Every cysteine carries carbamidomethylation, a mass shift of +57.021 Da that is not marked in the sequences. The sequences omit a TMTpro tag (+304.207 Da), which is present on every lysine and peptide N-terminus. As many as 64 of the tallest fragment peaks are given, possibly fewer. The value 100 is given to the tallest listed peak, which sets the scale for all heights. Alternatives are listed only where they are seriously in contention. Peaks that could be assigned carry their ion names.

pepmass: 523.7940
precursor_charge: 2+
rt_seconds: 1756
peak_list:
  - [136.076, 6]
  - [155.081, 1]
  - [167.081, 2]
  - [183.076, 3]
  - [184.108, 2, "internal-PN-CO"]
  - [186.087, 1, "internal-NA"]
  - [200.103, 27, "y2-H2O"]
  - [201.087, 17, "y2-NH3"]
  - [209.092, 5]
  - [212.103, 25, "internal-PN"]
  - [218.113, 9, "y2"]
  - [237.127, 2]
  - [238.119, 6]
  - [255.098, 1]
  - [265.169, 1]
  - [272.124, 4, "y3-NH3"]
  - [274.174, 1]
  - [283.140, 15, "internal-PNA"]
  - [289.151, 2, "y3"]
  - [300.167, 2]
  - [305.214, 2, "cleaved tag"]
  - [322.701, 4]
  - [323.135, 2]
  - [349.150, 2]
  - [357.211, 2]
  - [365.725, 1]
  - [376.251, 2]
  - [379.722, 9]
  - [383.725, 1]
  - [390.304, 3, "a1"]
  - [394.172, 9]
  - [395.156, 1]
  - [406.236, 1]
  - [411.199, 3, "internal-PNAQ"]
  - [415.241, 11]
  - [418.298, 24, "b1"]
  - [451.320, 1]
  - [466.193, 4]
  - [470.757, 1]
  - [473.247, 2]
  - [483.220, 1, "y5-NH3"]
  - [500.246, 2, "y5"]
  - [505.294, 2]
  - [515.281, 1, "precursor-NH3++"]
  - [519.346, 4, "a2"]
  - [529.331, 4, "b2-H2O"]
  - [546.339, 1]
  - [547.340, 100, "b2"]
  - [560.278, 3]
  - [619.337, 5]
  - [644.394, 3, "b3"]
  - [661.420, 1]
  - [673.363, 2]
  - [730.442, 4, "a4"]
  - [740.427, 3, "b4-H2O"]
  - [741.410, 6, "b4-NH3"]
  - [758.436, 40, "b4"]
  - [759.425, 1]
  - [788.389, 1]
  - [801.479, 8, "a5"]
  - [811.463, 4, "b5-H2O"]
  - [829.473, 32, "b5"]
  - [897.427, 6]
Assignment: LEPNAQA
ID confidence: 0.98
Other candidates: none in contention
Bond coverage: 5 of 6 | Protein match: AP-2 complex subunit alpha-1 (Ap2a1, P17426) | Position in protein: 945-951 | Protein's organism: Mus musculus | Precursor neutral mass: 1045.573 Da | Termini: one end was not made by the enzyme

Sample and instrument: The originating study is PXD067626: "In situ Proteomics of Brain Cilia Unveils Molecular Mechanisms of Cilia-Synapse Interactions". Species of origin: Mus musculus. Sample conditions: extract: streptavidin-enriched biotinylated proteins; fraction: fraction 2. The peptides come from proteins digested with trypsin. The peptide ions were fragmented by HCD.